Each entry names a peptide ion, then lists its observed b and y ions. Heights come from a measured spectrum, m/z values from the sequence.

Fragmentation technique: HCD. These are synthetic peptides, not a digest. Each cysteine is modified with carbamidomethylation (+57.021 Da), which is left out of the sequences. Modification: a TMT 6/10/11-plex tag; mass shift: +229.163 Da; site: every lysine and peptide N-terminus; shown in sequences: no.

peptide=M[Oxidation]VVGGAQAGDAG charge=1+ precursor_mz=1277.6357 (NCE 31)
• 377.206 [6001] "b1"
• 390.162 [400] "y5"
• 476.274 [7500] "b2"
• 518.221 [800] "y6"
• 575.342 [10000] "b3"
• 632.364 [2900] "b4"
• 689.385 [3201] "b5"
• 703.301 [800] "y9"
• 760.422 [4199] "b6"
• 802.369 [1200] "y10"
• 888.481 [5698] "b7"
• 901.437 [500] "y11"
• 959.518 [3301] "b8"
• 1016.540 [800] "b9"
• 1131.567 [4800] "b10"
• 1202.604 [1500] "b11"

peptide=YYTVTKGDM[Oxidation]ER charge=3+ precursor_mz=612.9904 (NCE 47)
• 175.119 [10000] "y1"
• 304.162 [2100] "y2"
• 393.234 [6602] "b1"
• 451.197 [500] "y3"
• 556.297 [4500] "b2"
• 607.863 [400] "b6^2+"
• 636.374 [500] "b7^2+"
• 657.345 [5400] "b3"
• 693.887 [2300] "b8^2+"
• 756.413 [1899] "b4"
• 857.461 [900] "b5"

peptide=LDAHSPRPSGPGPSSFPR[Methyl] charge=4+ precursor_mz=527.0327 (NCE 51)
• 189.135 [1899] "y1"
• 217.132 [200] "y3^2+"
• 286.187 [1899] "y2"
• 333.692 [400] "b4^2+"
• 343.254 [1400] "b1"
• 352.690 [100] "y6^2+"
• 377.208 [500] "b5^2+"
• 425.735 [100] "b6^2+"
• 433.256 [500] "y3"
• 458.281 [10000] "b2"
• 503.785 [100] "b7^2+"
• 520.288 [1200] "y4"
• 529.318 [3501] "b3"
• 595.828 [200] "b9^2+"
• 607.320 [2100] "y5"
• 624.338 [400] "b10^2+"
• 666.377 [700] "b4"
• 676.857 [100] "y13^2+"
• 704.373 [600] "y6"
• 720.373 [100] "y14^2+"
• 753.409 [700] "b5"
• 761.394 [700] "y7"
• 850.462 [200] "b6"
• 858.447 [100] "y8"
• 915.468 [200] "y9"
• 1002.500 [200] "y10"
• 1099.553 [500] "y11"

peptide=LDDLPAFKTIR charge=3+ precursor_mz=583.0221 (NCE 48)
• 175.119 [4700] "y1"
• 288.203 [600] "y2"
• 343.254 [1300] "b1"
• 373.758 [100] "y4^2+"
• 389.251 [600] "y3"
• 447.292 [100] "y5^2+"
• 458.281 [2900] "b2"
• 482.811 [100] "y6^2+"
• 531.337 [1100] "y7^2+"
• 573.308 [10000] "b3"
• 587.879 [800] "y8^2+"
• 679.908 [200] "b8^2+"
• 686.392 [2300] "b4"
• 702.906 [100] "y10^2+"
• 746.509 [300] "y4"
• 783.445 [400] "b5"
• 854.482 [500] "b6"
• 893.577 [200] "y5"
• 964.614 [300] "y6"
• 1061.667 [900] "y7"
• 1174.751 [200] "y8"